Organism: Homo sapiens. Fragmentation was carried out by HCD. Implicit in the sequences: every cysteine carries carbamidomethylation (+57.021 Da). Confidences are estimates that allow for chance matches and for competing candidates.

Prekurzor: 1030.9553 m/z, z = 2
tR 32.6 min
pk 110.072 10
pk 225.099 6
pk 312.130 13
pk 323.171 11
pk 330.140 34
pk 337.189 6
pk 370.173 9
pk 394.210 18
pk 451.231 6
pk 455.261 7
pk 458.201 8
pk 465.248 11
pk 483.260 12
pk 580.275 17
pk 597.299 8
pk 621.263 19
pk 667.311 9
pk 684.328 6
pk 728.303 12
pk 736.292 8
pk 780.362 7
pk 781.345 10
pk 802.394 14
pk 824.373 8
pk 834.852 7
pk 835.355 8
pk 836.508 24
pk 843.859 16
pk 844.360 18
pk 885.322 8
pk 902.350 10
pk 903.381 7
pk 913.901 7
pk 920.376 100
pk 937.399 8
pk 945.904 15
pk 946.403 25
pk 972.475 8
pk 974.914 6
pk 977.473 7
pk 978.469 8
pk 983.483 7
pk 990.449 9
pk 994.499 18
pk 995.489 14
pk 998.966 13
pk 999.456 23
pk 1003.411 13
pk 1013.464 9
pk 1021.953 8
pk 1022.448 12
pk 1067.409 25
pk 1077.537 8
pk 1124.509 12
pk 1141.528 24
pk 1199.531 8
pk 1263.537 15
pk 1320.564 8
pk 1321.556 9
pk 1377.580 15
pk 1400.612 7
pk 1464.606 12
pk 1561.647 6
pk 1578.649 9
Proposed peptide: LGPSGANSGGPVM[+15.9949]PSDYQHSS
Confidence in the match: firm, 99%
Lower-ranked matches: n/a
Molecular formula: C85H129N25O33S
Calculated monoisotopic mass: 2059.8905 Da
Backbone bonds with an ion: 12 of 20
Organism: Homo sapiens
Observed mass: 2059.896 Da
Peak identities:
imm H	110.072
int(HS)	225.099
y3-H2O	312.130
y3	330.140
b4-H2O	337.189
b5-H2O	394.210
a6	455.261
y4	458.201
b6-H2O	465.248
b6	483.260
b7-NH3	580.275
b7	597.299
y5	621.263
b8-NH3	667.311
b8	684.328
int(PSDYQH)	728.303
y6	736.292
b10-H2O	780.362
b10-NH3	781.345
y8-H2O	902.350
y19-CH4SO^2+	913.901
y8	920.376
y19-NH3^2+	937.399
y19^2+	945.904
y19^2+ iso1	946.403
b12-NH3	977.473
b12-NH3 iso1	978.469
b12	994.499
y9-CH4SO	1003.411
p-H2O^2+	1021.953
p-NH3^2+	1022.448
y9	1067.409
b13-CH4SO	1077.537
b13-NH3	1124.509
b13	1141.528
y11-CH4SO	1199.531
y11	1263.537
y12	1320.564
y12 iso1	1321.556
y13	1377.580
y14-CH4SO	1400.612
y14	1464.606
y15-NH3	1561.647
y15	1578.649